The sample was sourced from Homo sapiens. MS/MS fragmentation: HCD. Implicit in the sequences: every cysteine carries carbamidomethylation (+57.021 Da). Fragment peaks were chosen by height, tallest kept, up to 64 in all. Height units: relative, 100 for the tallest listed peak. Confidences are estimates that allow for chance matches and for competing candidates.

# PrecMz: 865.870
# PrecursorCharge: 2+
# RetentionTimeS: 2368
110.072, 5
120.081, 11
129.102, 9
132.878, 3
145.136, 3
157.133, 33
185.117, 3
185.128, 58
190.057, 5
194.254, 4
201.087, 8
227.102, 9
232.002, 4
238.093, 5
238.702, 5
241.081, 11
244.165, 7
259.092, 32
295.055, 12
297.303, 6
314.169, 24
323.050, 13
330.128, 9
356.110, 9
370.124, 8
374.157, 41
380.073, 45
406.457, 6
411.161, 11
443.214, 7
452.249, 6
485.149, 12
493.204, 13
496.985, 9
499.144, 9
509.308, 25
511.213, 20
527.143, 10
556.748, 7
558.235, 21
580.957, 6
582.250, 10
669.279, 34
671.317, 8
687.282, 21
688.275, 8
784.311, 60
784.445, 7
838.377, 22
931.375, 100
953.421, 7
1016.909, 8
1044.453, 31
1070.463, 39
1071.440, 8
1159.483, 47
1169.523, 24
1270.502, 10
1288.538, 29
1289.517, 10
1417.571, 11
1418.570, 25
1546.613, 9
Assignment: LAEEEDLFDSAHPEE
Assignment confidence: 0.99
PTMs: none | Formula: C74H107N17O31 | Matched intensity: 60% | Neutral mass: 1729.725 Da
Labelled peaks:
- 374.157: y3
- 511.213: y4
- 582.250: y5
- 669.279: y6
- 784.311: y7
- 931.375: y8
- 1044.453: y9
- 1159.483: y10
- 1288.538: y11
- 1417.571: y12
- 1546.613: y13
- 185.128: b2
- 314.169: b3
- 443.214: b4
- 687.282: b6
- 259.092: y2-H2O
- 493.204: y4-H2O
- 1270.502: y11-H2O
- 157.133: a2
- 201.087: int. AE
- 227.102: int. PE
- 330.128: int. AEE
- 411.161: int. DSAH
- 110.072: immonium H
- 120.081: immonium F